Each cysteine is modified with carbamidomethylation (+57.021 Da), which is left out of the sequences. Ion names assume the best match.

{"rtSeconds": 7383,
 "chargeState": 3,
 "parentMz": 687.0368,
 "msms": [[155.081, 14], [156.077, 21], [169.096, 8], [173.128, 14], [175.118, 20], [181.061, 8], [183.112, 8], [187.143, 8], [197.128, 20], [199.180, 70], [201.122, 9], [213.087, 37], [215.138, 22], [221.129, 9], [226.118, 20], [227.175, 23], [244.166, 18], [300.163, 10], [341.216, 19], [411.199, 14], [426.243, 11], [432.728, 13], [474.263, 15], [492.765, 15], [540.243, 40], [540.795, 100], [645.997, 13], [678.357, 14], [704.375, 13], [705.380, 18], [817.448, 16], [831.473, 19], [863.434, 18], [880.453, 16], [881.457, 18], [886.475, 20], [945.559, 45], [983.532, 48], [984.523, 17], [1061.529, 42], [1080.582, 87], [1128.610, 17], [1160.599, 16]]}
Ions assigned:
426.243 y4
886.475 y8
983.532 y9
1080.582 y10
540.795 y10²⁺
227.175 b2
341.216 b3
880.453 b8
201.122 y2-NH3
863.434 b8-NH3
199.180 a2
169.096 internal-PA
197.128 internal-VP
226.118 internal-PQ
411.199 internal-PQGQ
540.243 internal-PQGQE
Possible identities:
- LLNPQGQEVPPAEFLHAAK [fairly high, 90%]
PTMs: none | Molecular formula: C94H147N25O27 | Calculated monoisotopic mass: 2058.0898 Da | Error: -0.6 ppm | Cleavages seen: 7 of 18 | Precursor neutral mass: 2058.089 Da | Stretches of unproven order: P4-E8, A12-L15, H16-K19

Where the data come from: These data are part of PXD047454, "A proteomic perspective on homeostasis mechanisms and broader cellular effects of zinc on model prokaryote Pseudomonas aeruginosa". Taxon: Pseudomonas aeruginosa PAO1. Conditions of this sample: material: cells; medium: M9 minimal medium; time: 16 h (mid-log phase). Proteolysis was carried out with trypsin. Spectra from Q Exactive.